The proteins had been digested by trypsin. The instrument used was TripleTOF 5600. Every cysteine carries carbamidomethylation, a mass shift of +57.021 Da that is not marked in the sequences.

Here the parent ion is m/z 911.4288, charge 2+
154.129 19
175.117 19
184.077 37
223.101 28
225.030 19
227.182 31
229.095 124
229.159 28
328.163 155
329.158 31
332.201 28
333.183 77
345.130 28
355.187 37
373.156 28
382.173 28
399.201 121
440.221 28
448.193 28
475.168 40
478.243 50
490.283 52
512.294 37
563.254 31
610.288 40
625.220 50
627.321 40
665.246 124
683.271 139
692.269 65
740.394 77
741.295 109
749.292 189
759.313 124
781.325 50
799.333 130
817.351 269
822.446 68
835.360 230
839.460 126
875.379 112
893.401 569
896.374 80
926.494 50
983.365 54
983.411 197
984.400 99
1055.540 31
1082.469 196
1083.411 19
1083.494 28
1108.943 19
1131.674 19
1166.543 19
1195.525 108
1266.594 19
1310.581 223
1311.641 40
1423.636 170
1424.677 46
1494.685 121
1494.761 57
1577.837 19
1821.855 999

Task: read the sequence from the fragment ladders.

Taking the precursor at m/z 911.4288 with its charge of 2+, we get a neutral mass of 1820.843 Da.

Take water plus a proton (19.018) as the start and read the y series from the C-terminus:
y ion 333.183: +314.165 = tentatively K + W, order unknown
y ion 692.269: +359.086 = an open gap
y ion 749.292: +57.023 = G
y ion 896.374: +147.082 = F
y ion 983.411: +87.037 = S
y ion 1082.469: +99.058 = V
y ion 1310.581: +228.112 = tentatively D + L/I, or E + V, or M + P, order unknown
y ion 1494.685: +184.104 = tentatively A + L/I, or P + S, order unknown
MH+ exceeds the last y ion by 327.17, corresponding to an open gap

b series (read from the N-terminus; start 1.007, a proton):
b2 229.095: +228.088 = tentatively M + P, or N + N, order unknown
b3 328.163: +99.068 = V
b4 399.201: +71.038 = A
b6 627.321: +228.120 = tentatively D + L/I, or E + V, order unknown
b7 740.394: +113.073 = L/I
b8 839.460: +99.066 = V
b9 926.494: +87.034 = S

Between the cleavages of b 399.201 and y 1310.581, by the precursor mass: 113.08 = L/I
Between the cleavages of b 627.321 and y 1310.581, by the precursor mass: 115.04 = D

The steps fix {228.088}VALDLVSFG{359.086}{314.165}, where a mass stands for residues that they leave open. Mass does not tell L from I, so L stands for either.

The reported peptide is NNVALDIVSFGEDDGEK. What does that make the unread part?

228.088 = NN (calculated 228.086)
359.086 = EDD (calculated 359.096)
314.165 = GEK (calculated 314.159)
Peptide mass: 1820.843 Da (calculated).

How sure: 99%
What each peak is: y3 +GEK = 333.183 | y6 +EDD = 692.269 | y7 +G = 749.292 | y8 +F = 896.374 | y9 +S = 983.411 | y10 +V = 1082.469 | y11 +I = 1195.525 | y12 +D = 1310.581 | y13 +L = 1423.636 | y14 +A = 1494.685 | b2 +NN = 229.095 | b3 +V = 328.163 | b4 +A = 399.201 | b6 +LD = 627.321 | b7 +I = 740.394 | b8 +V = 839.460 | b9 +S = 926.494 | b4-NH3 = 382.173 | b6-NH3 = 610.288 | b8-NH3 = 822.446 | b10-H2O = 1055.540 | precursor = 1821.855